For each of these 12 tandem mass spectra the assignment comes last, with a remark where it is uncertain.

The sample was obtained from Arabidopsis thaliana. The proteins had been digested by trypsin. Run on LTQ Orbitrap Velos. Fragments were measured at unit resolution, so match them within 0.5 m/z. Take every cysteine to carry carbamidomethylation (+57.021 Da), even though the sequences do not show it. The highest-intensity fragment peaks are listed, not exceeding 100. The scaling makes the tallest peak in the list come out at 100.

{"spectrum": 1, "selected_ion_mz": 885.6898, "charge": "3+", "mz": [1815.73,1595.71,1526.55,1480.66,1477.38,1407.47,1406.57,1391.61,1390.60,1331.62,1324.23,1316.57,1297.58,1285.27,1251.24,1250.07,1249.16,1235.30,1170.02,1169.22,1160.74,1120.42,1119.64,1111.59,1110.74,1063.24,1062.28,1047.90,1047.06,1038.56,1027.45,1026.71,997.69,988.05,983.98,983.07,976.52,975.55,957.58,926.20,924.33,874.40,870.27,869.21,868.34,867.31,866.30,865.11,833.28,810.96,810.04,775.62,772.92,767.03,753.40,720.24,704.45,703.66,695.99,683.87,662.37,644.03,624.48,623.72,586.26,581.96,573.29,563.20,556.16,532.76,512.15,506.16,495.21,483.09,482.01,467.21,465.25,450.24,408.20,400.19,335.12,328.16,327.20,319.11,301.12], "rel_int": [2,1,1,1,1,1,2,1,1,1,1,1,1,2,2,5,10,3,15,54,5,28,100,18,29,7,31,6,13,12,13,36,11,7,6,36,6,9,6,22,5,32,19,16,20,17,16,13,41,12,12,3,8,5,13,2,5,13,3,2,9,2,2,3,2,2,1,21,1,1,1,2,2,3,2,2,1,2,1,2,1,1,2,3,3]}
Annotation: y5 (563.20), y6 +V (662.37), y8 +GF (866.30), y11 2+ +HNE (623.72), y12 +C (1406.57), y12 2+ (703.66), y13 2+ +V (753.40), y16 2+ +CAN (926.20), y17 2+ +N (983.07), y18 2+ +S (1026.71), y19 2+ +A (1062.28), y20 2+ +S(fo) (1119.64), y21 2+ +V (1169.22), y22 2+ +C (1249.16), y22 3+ (833.28), b3 +GTC (319.11), b17 2+ (924.33), b18 2+ +F (997.69), b19 2+ +V (1047.06), y20-H2O 2+ (1110.74), b3-H2O (301.12), b6-H2O (586.26), y12 iso1 (1407.47)
Peptide matches: {"GTCVS(fo)ASNCANVCHNEGFVGGNCR": "90%"}
Precursor error: -0.1 ppm | Intensity explained: 57% | Measured neutral mass: 2654.048 Da | Stretches of unproven order: G1-T2, C9-N11, H14-E16, G20-R24

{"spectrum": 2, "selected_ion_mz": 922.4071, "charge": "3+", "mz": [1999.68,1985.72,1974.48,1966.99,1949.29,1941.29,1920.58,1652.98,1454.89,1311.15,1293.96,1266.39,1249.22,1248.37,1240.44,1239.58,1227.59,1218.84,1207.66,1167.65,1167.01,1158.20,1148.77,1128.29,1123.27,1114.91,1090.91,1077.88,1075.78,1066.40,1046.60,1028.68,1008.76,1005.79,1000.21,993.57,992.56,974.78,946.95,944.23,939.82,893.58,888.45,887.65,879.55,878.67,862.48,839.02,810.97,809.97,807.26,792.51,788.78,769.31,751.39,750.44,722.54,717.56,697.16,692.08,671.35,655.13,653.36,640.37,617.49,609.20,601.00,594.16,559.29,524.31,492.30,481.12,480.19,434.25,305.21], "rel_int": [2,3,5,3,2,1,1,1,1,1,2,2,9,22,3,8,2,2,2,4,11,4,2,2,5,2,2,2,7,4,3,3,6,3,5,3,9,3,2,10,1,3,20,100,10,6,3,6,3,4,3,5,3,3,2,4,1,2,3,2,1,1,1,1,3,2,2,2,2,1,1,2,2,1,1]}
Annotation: y10 (1207.66), y14 2+ (839.02), y15 2+ +P (887.65), y16 2+ +L (944.23), y17 2+ +E (1008.76), y18 2+ +D (1066.40), y19 2+ +N (1123.27), y21 2+ +YS (1248.37), b6 (750.44), b7 +E (879.55), b8 +L (992.56), b5-H2O (617.49), b7-NH3 (862.48), b6 iso1 (751.39), b8 iso1 (993.57)
Peptide matches: {"(+26)-IMYSNDELPPEQDDTSFYSGM(ox)KR": "35%"}
Measured neutral mass: 2764.199 Da

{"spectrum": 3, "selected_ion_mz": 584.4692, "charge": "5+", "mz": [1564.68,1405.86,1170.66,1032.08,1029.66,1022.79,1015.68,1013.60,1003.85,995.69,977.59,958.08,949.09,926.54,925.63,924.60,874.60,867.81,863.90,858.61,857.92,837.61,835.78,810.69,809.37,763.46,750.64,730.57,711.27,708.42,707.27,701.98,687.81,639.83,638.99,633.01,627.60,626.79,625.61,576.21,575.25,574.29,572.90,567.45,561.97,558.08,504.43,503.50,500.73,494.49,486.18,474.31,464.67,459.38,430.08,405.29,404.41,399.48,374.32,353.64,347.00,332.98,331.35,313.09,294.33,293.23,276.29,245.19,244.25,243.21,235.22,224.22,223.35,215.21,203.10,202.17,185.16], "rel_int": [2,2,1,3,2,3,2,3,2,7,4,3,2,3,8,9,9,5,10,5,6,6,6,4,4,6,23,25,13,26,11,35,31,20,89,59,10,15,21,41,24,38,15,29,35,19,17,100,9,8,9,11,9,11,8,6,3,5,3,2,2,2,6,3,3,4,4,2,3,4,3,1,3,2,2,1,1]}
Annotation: y3 +PSK (331.35), y4 +Q (459.38), y7 +GDV (730.57), y8 +K (858.61), y8 2+ (430.08), y11 2+ +EDF (625.61), y12 2+ +Y (707.27), y13 2+ +S (750.64), y13 3+ (500.73), y15 2+ +PH (867.81), y18 3+ +PQY (708.42), b7 2+ (399.48), b12 3+ (474.31), b14 2+ +SY (835.78), b16 3+ +ED (638.99), b17 3+ +F (687.81), y15-H2O 3+ (572.90)
Peptide matches: {"N(deam)GNMNHKPQYPHSYEDFKGDVQPSK": "70%", "NGNMNHKPQ(deam)YPHSYEDFKGDVQPSK": "10%", "NGN(deam)MNHKPQYPHSYEDFKGDVQPSK": "10%", "NGNMN(deam)HKPQYPHSYEDFKGDVQPSK": "10%"}
Localization is not certain.
Measured neutral mass: 2917.310 Da

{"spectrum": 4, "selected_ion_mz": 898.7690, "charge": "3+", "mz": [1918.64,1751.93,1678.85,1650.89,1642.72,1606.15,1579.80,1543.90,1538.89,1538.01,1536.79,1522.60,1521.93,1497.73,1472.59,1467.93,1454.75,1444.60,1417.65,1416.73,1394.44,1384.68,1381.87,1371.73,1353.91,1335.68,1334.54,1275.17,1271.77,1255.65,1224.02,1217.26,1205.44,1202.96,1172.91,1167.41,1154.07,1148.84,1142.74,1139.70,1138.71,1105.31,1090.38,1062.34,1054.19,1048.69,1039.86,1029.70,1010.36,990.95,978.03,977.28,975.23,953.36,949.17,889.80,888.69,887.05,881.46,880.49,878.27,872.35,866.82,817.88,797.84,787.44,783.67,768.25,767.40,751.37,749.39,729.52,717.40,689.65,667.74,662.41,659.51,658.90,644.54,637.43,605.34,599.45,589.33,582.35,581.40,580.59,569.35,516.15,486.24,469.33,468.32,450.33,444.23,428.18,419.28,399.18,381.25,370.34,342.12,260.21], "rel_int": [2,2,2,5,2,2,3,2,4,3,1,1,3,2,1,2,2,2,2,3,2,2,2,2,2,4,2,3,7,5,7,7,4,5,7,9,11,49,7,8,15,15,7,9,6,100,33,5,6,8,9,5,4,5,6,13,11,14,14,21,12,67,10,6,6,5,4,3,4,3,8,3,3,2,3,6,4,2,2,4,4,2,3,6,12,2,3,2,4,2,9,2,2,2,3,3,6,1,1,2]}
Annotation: y4 (419.28), y5 +W (605.34), y6 +G (662.41), y7 +S (749.39), y15 (1579.80), y16 +A (1650.89), y20 2+ (1048.69), y21 2+ +L (1105.31), y22 2+ +S (1148.84), b4 (399.18), b5 +S (486.24), b6 +L (599.45), b13 2+ (637.43), b22 2+ (1138.71), b23 2+ +G (1167.41), b24 2+ +N (1224.02), y19-H2O 2+ (990.95), b4-H2O (381.25), b5-H2O (468.32), b6-H2O (581.40), b13-H2O (1255.65), y20-H2O 2+ or y20-NH3 2+ (1039.86), b5-H2O iso1 (469.33), b6-H2O iso1 (582.35)
Peptide matches: {"(fo)-VASISLPTSCASAGTQCLISGWGNTK": "65%", "VAS(fo)ISLPTSCASAGTQCLISGWGNTK": "20%"}
Localization is not certain.
Measured neutral mass: 2693.285 Da

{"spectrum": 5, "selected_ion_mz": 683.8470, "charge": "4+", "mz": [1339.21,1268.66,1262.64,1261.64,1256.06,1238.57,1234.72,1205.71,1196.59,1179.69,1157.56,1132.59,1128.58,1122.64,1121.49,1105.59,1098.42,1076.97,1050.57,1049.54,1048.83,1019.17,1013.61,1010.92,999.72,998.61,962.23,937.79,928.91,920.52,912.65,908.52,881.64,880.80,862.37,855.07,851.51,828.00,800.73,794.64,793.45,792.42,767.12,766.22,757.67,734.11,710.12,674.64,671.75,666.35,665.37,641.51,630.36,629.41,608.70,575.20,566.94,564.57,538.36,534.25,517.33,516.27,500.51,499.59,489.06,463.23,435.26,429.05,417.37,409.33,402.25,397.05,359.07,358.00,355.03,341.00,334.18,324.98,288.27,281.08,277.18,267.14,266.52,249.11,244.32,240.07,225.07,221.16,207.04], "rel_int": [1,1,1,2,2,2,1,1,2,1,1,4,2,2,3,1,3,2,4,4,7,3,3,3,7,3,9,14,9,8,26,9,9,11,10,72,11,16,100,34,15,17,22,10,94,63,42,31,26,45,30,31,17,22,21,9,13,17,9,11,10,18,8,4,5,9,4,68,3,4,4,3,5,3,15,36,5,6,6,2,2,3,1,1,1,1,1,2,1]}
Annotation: y3 +AYR (409.33), y4 +E (538.36), y6 2+ +AV (355.03), y8 +AE (908.52), y10 +SH (1132.59), y10 2+ (566.94), y15 2+ (862.37), y15 3+ (575.20), y16 2+ +T (912.65), y16 3+ (608.70), y17 2+ +V (962.23), y19 3+ +YL (734.11), y20 3+ +A (757.67), y22 3+ +YE (855.07), b3 +(+26)-SGY (334.18), b4 +E (463.23), b5 +A (534.25), b19 2+ (1048.83), b5-H2O (516.27), a4 (435.26), y21 3+ or b14 2+ (800.73)
Peptide matches: {"(+26)-SGYEAYLVTHNLLISHAEAVEAYR": "60%"}
Measured neutral mass: 2731.359 Da

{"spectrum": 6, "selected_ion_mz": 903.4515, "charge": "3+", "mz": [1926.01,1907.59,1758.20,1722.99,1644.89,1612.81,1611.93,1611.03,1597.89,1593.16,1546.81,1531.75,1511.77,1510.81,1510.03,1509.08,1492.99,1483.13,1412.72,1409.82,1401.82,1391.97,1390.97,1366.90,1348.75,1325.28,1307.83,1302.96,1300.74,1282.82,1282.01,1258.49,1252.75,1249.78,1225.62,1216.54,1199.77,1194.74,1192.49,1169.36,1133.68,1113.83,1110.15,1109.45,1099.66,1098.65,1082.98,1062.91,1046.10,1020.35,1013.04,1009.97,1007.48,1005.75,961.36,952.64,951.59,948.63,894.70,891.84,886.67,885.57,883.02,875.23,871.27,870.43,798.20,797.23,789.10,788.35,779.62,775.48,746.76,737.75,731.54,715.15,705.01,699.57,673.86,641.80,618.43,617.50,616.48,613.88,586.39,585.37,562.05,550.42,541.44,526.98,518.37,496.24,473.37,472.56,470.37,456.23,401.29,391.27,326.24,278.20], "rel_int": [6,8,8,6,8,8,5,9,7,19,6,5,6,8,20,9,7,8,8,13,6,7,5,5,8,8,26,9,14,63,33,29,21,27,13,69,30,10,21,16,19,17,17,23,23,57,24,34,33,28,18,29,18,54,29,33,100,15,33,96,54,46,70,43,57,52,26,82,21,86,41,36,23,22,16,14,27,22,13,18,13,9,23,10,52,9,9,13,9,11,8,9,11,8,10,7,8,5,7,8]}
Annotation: y2 +MK (278.20), y3 +I (391.27), y5 +PQ (616.48), y6 +Y (779.62), y7 +D (894.70), y8 +G (951.59), y9 +F (1098.65), y10 +T (1199.77), y11 +T (1300.74), y12 +T (1401.82), y17 2+ (1005.75), y20 2+ +FIL (1192.49), y21 2+ +D (1249.78), b3 +(+26)-ALD (326.24), b4 +F (473.37), b5 +I (586.39), b6 +L (699.57), b11 (1307.83), b12 2+ +T (705.01), b13 +T (1510.03), b14 +T (1611.03), b15 +F (1758.20), b21 2+ (1216.54), b22 2+ +M (1282.01), y14-NH3 (1612.81), b12-H2O (1390.97), b13-H2O 2+ (746.76), b14-H2O 2+ (797.23), y5 iso1 (617.50), y8 iso1 (952.64), y9 iso1 (1099.66)
Peptide matches: {"(+26)-ALDFILGWHLDTTTFGDYPQIMK": "85%"}
Precursor error: -1.1 ppm | Intensity explained: 38% | Measured neutral mass: 2707.333 Da | Stretches of unproven order: A1-L2, G7-D11, P19-Q20

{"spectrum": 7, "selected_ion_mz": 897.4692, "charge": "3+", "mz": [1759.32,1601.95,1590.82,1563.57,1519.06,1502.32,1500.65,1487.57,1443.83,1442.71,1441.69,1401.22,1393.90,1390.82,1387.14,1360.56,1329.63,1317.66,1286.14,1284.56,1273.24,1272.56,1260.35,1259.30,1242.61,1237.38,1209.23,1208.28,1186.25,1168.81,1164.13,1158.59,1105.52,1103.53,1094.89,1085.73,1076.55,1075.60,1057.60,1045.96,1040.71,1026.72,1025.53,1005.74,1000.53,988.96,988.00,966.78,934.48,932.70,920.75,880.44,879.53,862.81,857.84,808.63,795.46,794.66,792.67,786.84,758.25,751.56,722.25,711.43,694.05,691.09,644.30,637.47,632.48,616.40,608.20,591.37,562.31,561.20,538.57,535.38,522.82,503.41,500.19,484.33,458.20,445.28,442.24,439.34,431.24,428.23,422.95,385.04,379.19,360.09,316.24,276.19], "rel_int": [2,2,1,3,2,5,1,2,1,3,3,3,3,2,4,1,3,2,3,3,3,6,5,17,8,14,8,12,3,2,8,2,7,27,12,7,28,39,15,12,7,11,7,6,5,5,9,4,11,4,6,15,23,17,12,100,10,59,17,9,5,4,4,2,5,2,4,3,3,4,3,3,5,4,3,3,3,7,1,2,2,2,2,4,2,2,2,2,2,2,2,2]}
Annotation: y2 +TR (276.19), y4 +QV (503.41), y5 +L (616.40), y9 2+ (522.82), y12 2+ +S(fo)DF (711.43), y14 2+ +PP (808.63), y15 2+ +V (857.84), y17 2+ +FL (988.00), b10 (1075.60), b21 2+ (1158.59), b22 2+ +V (1208.28), y9-H2O (1026.72), b10-H2O (1057.60), b20-H2O 2+ (1085.73), b20 2+ or y19 2+ (1094.89), b10 iso1 (1076.55)
Peptide matches: {"LDDGTTLFLVPPS(fo)DFLTDVLQVTR": "35%"}
Measured neutral mass: 2689.386 Da

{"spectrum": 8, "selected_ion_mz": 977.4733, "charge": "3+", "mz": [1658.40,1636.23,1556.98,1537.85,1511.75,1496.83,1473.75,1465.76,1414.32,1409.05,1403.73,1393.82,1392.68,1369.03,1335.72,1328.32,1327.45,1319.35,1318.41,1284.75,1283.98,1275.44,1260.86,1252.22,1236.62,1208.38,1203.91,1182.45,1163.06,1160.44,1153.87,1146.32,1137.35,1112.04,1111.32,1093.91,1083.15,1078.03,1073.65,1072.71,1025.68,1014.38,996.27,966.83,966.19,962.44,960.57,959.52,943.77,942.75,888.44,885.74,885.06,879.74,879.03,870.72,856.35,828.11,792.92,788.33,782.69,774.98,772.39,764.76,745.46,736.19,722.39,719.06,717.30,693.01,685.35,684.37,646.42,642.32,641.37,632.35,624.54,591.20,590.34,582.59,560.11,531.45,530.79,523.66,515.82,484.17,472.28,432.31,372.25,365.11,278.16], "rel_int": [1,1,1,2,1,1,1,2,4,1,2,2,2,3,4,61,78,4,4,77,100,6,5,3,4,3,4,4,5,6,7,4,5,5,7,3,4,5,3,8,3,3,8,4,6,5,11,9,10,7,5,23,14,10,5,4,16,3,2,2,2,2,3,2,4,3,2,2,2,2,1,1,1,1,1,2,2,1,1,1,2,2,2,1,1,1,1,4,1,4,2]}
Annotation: y4 (432.31), y7 +LTV (745.46), y9 +VD (959.52), y10 +I (1072.71), y20 2+ (1153.87), y22 2+ +PY (1283.98), y22 3+ (856.35), y23 2+ +S (1327.45), b2 +NY (278.16), b3 +S (365.11), b6 +PYY (788.33), b23 2+ (1335.72), b8-NH3 (1014.38), y16-H2O 2+ or y23 3+ (885.06), y10 iso1 (1073.65)
Peptide matches: {"NYSPYYNT(fo)IDDLKDQIVDLTVGNNK": "80%"}
Measured neutral mass: 2929.398 Da

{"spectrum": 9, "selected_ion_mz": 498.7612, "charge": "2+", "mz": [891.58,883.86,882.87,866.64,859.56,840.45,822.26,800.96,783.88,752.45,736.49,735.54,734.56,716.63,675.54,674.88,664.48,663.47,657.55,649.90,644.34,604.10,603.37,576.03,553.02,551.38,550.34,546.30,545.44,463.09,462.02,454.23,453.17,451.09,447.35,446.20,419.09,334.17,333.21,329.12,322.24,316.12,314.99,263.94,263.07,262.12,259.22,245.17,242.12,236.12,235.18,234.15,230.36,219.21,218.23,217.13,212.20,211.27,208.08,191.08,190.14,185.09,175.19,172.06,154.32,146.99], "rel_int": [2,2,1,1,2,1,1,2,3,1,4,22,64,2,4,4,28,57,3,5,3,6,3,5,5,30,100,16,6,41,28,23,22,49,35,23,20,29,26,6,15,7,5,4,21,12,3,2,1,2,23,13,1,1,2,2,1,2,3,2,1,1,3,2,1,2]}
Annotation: y1 +R (175.19), y2 +F (322.24), y3 +E (451.09), y4 +V (550.34), y5 +L (663.47), y6 +A (734.56), b2 +N(deam)F (263.07), b3 +A (334.17), b4 +L (447.35), b5 +V (546.30), b6 +E (675.54), b2-H2O (245.17), b3-H2O (316.12), b6-H2O (657.55), a2 (235.18), y4 iso1 (551.38), y5 iso1 (664.48), y6 iso1 (735.54)
Peptide matches: {"N(deam)FALVEFR": "98%"}
Precursor error: +0.2 ppm | Intensity explained: 62% | Measured neutral mass: 995.508 Da | Stretches of unproven order: N1-F2

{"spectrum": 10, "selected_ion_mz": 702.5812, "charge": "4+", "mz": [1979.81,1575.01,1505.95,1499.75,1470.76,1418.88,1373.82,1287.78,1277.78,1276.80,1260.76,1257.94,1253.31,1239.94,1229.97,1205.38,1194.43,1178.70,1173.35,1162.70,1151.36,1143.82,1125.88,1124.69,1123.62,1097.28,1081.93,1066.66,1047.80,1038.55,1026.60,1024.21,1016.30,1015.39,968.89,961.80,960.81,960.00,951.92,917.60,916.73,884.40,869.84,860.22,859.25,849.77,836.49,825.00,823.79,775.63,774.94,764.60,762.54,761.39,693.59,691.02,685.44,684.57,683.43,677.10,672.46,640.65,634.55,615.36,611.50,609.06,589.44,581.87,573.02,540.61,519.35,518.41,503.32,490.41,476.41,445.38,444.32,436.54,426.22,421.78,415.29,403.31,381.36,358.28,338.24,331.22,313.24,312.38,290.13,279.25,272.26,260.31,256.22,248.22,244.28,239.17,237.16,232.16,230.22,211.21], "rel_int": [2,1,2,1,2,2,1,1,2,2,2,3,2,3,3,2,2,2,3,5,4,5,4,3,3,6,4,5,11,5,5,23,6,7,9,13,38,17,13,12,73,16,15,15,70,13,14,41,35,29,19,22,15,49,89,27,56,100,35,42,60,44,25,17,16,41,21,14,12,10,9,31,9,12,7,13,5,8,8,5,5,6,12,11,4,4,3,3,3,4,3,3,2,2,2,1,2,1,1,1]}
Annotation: y3 +IDR (403.31), y4 +S(fo) (518.41), y5 +A (589.44), y7 +DG (761.39), y7 2+ (381.36), y8 2+ +Q (445.38), y11 +ADS (1162.70), y11 2+ (581.87), y14 2+ +HDL (764.60), y19 2+ (1066.66), b15 2+ (823.79), b16 2+ +A (859.25), b17 2+ +D (916.73), b17 3+ (611.50), b18 2+ +S (960.00), b18 3+ (640.65), b19 2+ +Q (1024.21), b19 3+ (683.43), b20 2+ +D (1081.93), y2-H2O (272.26), a3 (256.22), b16 3+ or y11-H2O 2+ (573.02), y23-H2O 3+ or y23-NH3 3+ (836.49), y4 iso1 (519.35), y7 iso1 (762.54)
Peptide matches: {"IGIAHSPAWFEAHDLADSQDGAS(fo)IDR": "85%"}
Precursor error: +0.4 ppm | Intensity explained: 38% | Measured neutral mass: 2806.296 Da | Stretches of unproven order: I1-P7, A8-A12, H13-L15, I24-R26

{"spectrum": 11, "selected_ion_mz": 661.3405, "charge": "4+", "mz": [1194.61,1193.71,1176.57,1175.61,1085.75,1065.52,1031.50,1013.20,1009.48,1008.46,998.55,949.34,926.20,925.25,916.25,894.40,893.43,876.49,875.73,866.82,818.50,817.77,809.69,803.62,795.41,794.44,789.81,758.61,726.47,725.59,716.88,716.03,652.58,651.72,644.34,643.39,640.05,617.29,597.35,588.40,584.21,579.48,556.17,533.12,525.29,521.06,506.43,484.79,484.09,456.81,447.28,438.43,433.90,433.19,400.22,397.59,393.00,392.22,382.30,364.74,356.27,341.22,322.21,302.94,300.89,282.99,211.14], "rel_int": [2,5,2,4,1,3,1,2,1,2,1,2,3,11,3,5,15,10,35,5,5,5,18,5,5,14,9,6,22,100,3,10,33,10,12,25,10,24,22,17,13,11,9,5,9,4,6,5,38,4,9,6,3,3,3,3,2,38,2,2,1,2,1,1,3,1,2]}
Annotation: y5 2+ (300.89), y6 2+ +K (364.74), y7 2+ +A (400.22), y8 2+ +L (456.81), y9 2+ +V (506.43), y10 2+ +V (556.17), y13 2+ +PLE (725.59), y13 3+ (484.09), y14 2+ +Q (789.81), y16 2+ +N(deam)G (875.73), y16 3+ (584.21), y17 2+ +V (925.25), y17 3+ (617.29), b6 (794.44), b6 2+ (397.59), b7 +V (893.43), b7 2+ (447.28), b8 +N(deam) (1008.46), b9 +G (1065.52), b10 +Q (1193.71), b10 2+ (597.35), b10-H2O (1175.61), b10-H2O 2+ (588.40), y21 3+ or y15-NH3 2+ (809.69), b6 iso1 (795.41), b7 iso1 (894.40), b8 iso1 (1009.48), b10-H2O iso1 (1176.57), b10 iso1 (1194.61)
Peptide matches: {"DTERYEVN(deam)GQPLEVVLAKPQAER": "95%"}
Precursor error: -0.7 ppm | Intensity explained: 58% | Measured neutral mass: 2641.333 Da | Stretches of unproven order: D1-E6, P11-E13, P19-R23

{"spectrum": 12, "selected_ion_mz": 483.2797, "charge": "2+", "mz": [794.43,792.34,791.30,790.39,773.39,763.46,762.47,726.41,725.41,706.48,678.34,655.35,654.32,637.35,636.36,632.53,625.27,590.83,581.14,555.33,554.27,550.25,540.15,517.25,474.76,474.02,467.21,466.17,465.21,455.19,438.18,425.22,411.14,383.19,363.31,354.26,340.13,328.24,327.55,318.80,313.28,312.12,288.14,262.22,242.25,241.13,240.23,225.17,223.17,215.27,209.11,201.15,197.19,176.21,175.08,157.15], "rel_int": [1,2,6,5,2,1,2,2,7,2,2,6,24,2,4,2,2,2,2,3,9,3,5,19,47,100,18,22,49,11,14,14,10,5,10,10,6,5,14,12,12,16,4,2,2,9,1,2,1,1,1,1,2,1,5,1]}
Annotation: y1 +R (175.08), y2 +I (288.14), y4 +TQ (517.25), y5 +H (654.32), y5 2+ (327.55), y6 +A (725.41), y6 2+ (363.31), b2 +(fo)-VL (241.13), b3 +A (312.12), b5 +HT (550.25), b6 +Q (678.34), b7 +I (791.30), y5-H2O (636.36), y5-H2O 2+ (318.80), y6-H2O 2+ (354.26), parent-H2O 2+ (474.02), y5 iso1 (655.35), y6 iso1 (726.41), b7 iso1 (792.34)
Peptide matches: {"(fo)-VLAHTQIR": "85%"}
Precursor error: -0.6 ppm | Intensity explained: 49% | Measured neutral mass: 964.545 Da | Stretches of unproven order: V1-L2